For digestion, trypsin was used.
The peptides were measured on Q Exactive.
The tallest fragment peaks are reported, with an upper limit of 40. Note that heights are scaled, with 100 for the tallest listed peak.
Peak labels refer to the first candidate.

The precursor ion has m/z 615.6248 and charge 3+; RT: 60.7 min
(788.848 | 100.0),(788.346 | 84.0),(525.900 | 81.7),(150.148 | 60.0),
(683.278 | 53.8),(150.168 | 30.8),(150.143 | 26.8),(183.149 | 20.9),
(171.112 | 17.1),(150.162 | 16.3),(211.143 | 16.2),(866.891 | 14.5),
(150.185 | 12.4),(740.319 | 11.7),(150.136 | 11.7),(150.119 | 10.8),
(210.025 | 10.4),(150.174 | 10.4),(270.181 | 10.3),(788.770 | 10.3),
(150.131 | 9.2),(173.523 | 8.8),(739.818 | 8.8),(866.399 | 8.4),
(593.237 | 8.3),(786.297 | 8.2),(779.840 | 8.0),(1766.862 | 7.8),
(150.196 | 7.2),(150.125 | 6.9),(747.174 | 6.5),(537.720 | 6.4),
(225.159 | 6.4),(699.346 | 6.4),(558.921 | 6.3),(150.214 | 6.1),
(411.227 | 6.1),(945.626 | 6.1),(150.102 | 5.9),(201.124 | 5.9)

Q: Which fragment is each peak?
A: 788.85 (y12 2+ isotope); 788.35 (y12 2+); 525.90 (y12 3+); 683.28 (y10 2+); 171.11 (b2); 740.32 (y11 2+ isotope); 270.18 (b3); 739.82 (y11 2+); 866.40 (y14 2+); 593.24 (y9-NH3 2+); 786.30 (y6); 779.84 (y12-NH3 2+); 537.72 (y8 2+); 558.92 (y13 3+)

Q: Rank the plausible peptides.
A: LGVPIYQC(cam)KGC(cam)C(cam)FSR (confident, 99%)